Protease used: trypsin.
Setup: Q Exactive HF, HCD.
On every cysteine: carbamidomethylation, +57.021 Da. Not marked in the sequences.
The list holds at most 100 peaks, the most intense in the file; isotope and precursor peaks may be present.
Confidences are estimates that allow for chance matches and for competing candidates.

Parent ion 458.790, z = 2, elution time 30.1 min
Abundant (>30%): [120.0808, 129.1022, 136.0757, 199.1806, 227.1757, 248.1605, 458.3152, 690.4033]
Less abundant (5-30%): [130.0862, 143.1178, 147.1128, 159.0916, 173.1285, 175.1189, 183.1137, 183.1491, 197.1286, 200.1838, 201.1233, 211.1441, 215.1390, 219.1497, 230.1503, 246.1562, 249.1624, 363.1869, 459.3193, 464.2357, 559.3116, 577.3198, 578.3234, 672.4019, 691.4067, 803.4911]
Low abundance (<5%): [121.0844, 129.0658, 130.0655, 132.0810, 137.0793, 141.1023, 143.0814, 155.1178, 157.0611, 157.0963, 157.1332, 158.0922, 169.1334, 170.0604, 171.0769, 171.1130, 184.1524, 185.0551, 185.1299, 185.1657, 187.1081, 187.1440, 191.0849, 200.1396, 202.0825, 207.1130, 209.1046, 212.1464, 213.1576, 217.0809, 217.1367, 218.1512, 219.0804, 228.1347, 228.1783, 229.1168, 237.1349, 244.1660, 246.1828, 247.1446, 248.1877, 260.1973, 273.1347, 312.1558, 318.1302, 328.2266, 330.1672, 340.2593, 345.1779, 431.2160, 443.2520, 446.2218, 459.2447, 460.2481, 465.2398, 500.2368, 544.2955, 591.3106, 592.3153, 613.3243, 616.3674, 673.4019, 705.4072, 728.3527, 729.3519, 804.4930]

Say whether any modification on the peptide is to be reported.
The answer is no.

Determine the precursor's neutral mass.
915.565 Da, calculated as (m/z − 1.00728) × 2.

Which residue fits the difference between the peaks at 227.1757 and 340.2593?
Gap of 113.0836 observed, consistent with residue mass 113.0841 for leucine or isoleucine (L/I).

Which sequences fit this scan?
LLLLTDTK
Posterior probability: 99%

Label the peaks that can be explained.
y1-H2O (129.1022), y1-NH3 (130.0862), y1 (147.1128), internal-LT-CO (187.1440), internal-LT-H2O (197.1286), a2 (199.1806), a2 13C (200.1838), internal-LT (215.1390), internal-TD (217.0809), b2 (227.1757), b2 13C (228.1783), y2-H2O (230.1503), y2 (248.1605), y2 13C (249.1624), internal-LTD-H2O (312.1558), internal-TDT (318.1302), internal-LTD (330.1672), b3 (340.2593), y3-H2O (345.1779), y3 (363.1869), internal-LTDT (431.2160), internal-LLTD (443.2520), y4-H2O (446.2218), y4 (464.2357), y4 13C (465.2398), y5-H2O (559.3116), y5 (577.3198), y5 13C (578.3234), y6 (690.4033), y6 13C (691.4067), y7 (803.4911), y7 13C (804.4930)

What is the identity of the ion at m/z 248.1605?
Ion: y2. m/z: 248.1605. Corresponds to the last 2 residues (TK), charge 1+.

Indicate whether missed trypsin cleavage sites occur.
The peptide contains none.